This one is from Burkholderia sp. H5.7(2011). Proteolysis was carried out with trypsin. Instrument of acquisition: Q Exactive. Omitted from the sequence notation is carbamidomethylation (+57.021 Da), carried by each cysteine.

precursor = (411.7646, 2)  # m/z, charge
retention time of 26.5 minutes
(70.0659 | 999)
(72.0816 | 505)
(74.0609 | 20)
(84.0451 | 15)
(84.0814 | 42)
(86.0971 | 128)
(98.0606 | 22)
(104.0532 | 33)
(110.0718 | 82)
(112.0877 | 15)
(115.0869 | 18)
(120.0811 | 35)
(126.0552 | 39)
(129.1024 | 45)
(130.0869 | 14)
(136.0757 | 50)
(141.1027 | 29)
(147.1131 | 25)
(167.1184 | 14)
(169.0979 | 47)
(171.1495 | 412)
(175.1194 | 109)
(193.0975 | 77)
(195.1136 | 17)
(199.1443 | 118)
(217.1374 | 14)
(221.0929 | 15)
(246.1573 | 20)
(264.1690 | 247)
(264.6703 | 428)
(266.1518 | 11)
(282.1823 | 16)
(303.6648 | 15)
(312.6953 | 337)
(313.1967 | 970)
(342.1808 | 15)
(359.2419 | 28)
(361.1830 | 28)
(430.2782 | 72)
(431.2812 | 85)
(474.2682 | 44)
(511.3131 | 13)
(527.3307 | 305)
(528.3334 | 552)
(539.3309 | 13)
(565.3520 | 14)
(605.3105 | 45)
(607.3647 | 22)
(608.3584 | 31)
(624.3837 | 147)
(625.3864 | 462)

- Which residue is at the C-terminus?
  Arginine, symbol R.

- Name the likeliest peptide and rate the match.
  VVPPAIAR [very strong, 99%]

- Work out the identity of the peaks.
  y1+ (175.12); y2+ (246.16); y3+ (359.24); y4+ (430.28); y5+ (527.33); y5++ (264.17); y6+ (624.38); y6++ (312.70); b2+ (199.14); a2+ (171.15); int. PA-CO (141.10); int. PP-CO (167.12); int. PA (169.10); int. PP (195.11); int. PPA (266.15); int. PAI (282.18); immonium P (70.07); immonium V (72.08); immonium L/I (86.10); immonium R-NH3 (112.09)